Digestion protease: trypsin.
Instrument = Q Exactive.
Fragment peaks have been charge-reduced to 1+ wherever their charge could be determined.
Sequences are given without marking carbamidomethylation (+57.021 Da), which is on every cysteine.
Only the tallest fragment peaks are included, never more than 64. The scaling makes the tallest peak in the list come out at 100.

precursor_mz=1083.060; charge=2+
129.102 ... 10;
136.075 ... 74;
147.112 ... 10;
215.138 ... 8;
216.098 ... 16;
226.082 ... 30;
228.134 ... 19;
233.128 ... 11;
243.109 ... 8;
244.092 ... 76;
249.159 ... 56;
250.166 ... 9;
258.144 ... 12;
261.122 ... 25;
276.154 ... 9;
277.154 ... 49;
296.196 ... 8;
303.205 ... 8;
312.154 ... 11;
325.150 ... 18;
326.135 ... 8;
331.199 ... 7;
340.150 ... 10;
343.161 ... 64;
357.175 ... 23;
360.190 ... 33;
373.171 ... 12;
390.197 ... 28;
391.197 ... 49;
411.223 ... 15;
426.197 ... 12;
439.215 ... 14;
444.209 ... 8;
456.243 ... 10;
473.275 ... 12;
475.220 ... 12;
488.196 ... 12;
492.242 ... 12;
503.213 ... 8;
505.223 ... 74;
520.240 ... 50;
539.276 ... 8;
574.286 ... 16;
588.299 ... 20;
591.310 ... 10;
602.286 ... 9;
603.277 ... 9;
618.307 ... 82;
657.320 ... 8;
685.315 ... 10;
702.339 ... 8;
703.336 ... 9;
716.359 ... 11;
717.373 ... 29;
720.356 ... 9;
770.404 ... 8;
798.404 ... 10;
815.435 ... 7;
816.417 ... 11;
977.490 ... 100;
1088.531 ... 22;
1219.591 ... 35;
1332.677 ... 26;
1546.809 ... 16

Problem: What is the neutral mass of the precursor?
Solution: That works out to 2164.105 Da: (m/z − 1.00728) × 2.

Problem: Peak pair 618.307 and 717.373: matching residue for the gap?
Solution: For a gap of 99.066, the match is valine (V), with residue mass 99.068.

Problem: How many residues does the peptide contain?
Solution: 18 residues in total.

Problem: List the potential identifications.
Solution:
#1 YLNEVTLLNQPYVIDNEK (99%)

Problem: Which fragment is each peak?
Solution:
147.11	y1
276.15	y2
390.20	y3
505.22	y4
618.31	y5
717.37	y6
977.49	y8
1219.59	y10
1332.68	y11
1546.81	y13
277.15	b2
391.20	b3
520.24	b4
720.36	b6
129.10	y1-H2O
258.14	y2-H2O
373.17	y3-NH3
488.20	y4-NH3
1088.53	y9-NH3
503.21	b4-NH3
602.29	b5-NH3
702.34	b6-H2O
815.44	b7-H2O
816.42	b7-NH3
249.16	a2
492.24	a4
215.14	int(TL)
216.10	int(NE-CO)
226.08	int(NE-H2O)
228.13	int(LN)
233.13	int(PY-CO)
243.11	int(NQ)
244.09	int(NE)
261.12	int(PY)
325.15	int(NEV-H2O)
343.16	int(NEV)
357.18	int(LNE)
360.19	int(PYV)
444.21	int(NEVT)
456.24	int(LNEV)
473.28	int(PYVI)
588.30	int(PYVID)
136.08	immonium Y

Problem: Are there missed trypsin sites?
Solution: No, none.